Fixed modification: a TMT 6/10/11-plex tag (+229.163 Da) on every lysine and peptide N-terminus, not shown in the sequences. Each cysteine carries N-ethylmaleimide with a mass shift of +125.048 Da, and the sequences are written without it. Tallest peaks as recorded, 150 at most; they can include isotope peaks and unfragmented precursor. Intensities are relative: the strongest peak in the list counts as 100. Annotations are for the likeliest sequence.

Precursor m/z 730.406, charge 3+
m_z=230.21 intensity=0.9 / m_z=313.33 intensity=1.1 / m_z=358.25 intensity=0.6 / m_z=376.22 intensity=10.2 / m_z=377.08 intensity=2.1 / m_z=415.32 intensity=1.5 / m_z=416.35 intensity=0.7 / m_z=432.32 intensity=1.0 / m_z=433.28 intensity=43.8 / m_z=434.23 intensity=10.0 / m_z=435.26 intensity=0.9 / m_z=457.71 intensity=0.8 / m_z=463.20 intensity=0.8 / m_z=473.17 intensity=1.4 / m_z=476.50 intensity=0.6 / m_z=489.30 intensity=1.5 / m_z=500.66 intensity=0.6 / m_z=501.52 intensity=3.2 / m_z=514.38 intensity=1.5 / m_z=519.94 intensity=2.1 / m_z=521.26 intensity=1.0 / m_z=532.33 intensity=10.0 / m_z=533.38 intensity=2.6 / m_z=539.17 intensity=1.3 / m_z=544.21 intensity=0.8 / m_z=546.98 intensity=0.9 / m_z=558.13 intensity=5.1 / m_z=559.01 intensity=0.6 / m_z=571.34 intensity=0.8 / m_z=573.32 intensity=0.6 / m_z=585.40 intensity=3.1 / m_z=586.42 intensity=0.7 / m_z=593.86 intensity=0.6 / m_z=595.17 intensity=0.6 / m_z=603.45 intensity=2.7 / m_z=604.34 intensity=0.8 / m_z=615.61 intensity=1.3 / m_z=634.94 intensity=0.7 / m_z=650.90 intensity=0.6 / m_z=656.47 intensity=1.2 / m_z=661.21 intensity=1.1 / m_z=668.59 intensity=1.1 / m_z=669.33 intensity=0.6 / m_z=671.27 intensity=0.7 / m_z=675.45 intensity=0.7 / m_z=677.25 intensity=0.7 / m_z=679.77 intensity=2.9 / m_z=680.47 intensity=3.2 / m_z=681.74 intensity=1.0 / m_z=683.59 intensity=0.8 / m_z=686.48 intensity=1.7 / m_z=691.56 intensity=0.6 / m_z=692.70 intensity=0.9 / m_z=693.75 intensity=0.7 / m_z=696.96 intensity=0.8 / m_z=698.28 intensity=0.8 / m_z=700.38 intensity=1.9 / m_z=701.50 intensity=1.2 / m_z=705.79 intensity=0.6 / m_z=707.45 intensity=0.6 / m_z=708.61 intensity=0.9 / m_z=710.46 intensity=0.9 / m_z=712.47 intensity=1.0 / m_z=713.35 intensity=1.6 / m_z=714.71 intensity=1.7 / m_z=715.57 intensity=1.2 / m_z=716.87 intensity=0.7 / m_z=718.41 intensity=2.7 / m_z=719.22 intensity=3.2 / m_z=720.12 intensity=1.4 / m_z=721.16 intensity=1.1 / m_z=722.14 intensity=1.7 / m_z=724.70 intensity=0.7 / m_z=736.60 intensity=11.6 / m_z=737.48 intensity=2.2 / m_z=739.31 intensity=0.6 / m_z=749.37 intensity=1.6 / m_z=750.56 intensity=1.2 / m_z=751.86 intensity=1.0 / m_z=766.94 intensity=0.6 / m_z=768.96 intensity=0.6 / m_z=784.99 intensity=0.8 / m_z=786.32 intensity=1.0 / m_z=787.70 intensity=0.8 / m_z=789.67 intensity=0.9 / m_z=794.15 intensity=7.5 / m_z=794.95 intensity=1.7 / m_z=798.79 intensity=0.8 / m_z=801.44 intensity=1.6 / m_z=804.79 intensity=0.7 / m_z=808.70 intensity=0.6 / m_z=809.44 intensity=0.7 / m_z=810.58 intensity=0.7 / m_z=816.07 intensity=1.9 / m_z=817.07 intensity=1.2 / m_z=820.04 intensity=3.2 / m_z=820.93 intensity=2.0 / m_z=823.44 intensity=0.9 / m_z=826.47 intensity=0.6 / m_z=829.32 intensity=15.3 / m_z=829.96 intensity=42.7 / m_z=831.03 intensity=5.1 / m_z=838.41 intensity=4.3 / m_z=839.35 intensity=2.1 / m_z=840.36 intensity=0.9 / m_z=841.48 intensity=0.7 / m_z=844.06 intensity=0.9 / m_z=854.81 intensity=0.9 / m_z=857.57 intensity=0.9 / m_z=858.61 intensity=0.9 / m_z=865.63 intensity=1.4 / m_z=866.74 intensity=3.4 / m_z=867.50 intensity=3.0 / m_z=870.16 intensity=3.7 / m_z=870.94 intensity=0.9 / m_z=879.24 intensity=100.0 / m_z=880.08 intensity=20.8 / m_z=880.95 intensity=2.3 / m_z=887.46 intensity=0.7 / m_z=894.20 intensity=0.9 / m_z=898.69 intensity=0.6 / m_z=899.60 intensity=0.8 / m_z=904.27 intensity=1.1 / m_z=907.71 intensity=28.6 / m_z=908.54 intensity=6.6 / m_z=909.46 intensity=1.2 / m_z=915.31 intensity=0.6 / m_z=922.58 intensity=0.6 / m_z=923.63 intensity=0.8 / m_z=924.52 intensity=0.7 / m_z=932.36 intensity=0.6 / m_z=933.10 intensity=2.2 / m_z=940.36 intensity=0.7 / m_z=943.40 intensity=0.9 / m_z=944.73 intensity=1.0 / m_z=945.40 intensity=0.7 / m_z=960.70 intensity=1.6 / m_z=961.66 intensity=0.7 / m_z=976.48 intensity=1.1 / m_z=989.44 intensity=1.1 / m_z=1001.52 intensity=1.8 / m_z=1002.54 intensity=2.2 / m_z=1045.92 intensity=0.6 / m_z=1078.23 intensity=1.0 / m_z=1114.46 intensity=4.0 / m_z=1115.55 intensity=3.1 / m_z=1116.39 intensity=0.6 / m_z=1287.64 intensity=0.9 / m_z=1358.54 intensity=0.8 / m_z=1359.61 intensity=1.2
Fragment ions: y1 (376.22), y1 isotope (377.08), y2 (433.28), y2 isotope (434.23), y3 (532.33), y3 isotope (533.38), y4-H2O (585.40), y4-H2O isotope (586.42), y4 (603.45), y4 isotope (604.34), b9 2+ (679.77), y5 (718.41), b10 2+ (736.60), b11 2+ (794.15), b12 2+ (829.32), b5 (838.41), b5 isotope (839.35), b13 2+ (879.24), b14 2+ (907.71), b7 (1114.46), b7 isotope (1115.55)
Candidates:
  APCIVYIDEIDAVGK (almost certain)
Mods: only the fixed ones | Chemical formula: C94[13C]8H163N19[15N]2O29S | Share of listed intensity explained: 55% | Backbone bonds with an ion: 8 of 14 | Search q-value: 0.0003 | Protein: Mitochondrial inner membrane m-AAA protease component paraplegin (Spg7, Q3ULF4) | Protein positions: 401-415 | Species: Mus musculus

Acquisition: Organism of origin: Mus musculus. Proteolytic enzyme: trypsin. Instrument: LTQ Orbitrap Velos, CID. MS2 resolution: low (0.5 m/z tolerance).